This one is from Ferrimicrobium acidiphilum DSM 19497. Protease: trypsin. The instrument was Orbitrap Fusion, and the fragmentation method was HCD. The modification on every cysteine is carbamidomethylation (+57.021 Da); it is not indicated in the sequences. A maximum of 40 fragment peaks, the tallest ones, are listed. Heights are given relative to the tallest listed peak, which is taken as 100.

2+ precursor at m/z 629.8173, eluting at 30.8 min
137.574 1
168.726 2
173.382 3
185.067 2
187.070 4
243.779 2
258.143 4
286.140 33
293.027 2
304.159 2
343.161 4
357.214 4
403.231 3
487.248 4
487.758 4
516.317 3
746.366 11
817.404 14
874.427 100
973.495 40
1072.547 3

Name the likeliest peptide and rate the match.
ADVVGADDLVER
Estimated confidence: almost certain, 99%

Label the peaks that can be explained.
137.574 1 ?
168.726 2 ?
173.382 3 ?
185.067 2 ?
187.070 4 b(2)
243.779 2 ?
258.143 4 a(3)
286.140 33 b(3)
293.027 2 ?
304.159 2 y(2)
343.161 4 int(VGAD)
357.214 4 ?
403.231 3 y(3)
487.248 4 y(9) 2+
487.758 4 ?
516.317 3 y(4)
746.366 11 y(6)
817.404 14 y(7)
874.427 100 y(8)
973.495 40 y(9)
1072.547 3 y(10)

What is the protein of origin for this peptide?
Large ribosomal subunit protein uL1 (rplA, A0A0D8FYQ8), residues 90 to 101.